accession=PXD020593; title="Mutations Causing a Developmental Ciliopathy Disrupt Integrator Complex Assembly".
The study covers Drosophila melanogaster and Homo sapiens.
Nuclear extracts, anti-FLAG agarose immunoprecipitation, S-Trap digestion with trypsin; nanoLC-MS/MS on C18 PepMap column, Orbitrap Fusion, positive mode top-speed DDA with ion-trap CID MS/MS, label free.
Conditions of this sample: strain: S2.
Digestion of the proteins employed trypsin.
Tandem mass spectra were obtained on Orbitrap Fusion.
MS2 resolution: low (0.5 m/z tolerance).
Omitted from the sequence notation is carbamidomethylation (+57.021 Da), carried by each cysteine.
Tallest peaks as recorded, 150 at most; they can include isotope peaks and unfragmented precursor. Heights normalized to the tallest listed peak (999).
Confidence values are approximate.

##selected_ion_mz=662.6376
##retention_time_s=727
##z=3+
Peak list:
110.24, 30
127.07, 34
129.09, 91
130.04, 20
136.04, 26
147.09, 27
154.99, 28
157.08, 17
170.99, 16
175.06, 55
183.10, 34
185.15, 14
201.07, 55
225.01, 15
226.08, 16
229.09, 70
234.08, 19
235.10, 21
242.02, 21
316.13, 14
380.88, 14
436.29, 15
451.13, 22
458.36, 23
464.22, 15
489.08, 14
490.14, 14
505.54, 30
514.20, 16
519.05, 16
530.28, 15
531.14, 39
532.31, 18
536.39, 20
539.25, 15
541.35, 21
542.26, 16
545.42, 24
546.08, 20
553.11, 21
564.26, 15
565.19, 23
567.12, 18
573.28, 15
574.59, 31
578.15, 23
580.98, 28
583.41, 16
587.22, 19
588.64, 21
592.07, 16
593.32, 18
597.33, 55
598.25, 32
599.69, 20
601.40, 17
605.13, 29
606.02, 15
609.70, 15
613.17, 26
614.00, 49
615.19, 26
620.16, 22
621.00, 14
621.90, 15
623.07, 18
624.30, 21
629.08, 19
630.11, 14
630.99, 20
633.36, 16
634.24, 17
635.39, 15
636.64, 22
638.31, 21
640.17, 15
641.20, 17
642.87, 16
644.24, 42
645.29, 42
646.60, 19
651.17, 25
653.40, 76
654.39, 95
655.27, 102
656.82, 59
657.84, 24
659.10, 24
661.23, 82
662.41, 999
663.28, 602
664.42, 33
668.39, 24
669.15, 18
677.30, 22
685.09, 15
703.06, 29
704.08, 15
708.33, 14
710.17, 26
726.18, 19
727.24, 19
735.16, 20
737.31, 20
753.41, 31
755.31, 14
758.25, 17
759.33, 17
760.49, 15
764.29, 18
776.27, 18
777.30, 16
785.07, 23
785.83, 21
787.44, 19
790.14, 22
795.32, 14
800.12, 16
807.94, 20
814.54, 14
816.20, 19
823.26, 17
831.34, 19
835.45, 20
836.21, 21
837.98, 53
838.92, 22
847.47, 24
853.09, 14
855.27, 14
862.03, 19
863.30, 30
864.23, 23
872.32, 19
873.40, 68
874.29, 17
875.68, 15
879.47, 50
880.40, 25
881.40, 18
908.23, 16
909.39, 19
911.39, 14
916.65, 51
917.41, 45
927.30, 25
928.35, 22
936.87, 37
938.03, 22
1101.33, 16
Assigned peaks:
175.06: y1 +R
564.26: y4 +NQM(ox)
927.30: y7 +HEP
677.30: y11++
879.47: y15++
936.87: y16++ +D
229.09: b2 +LD
316.13: b3 +S
633.36: b6 +TTD
530.28: b10++
201.07: a2
656.82: precursor-H2O+++
Top hit: LDSTTDQANLHEPNQM(ox)R (prob. 98%)
PTMs: oxidation on M16
Formula: C79H128N26O32S
Monoisotopic mass: 1984.8909 Da
Precursor error: +0.1 ppm
Bond coverage: 7 of 16
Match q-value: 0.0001
Order not shown by the fragments: T4-D6, Q7-L10, H11-P13, N14-M16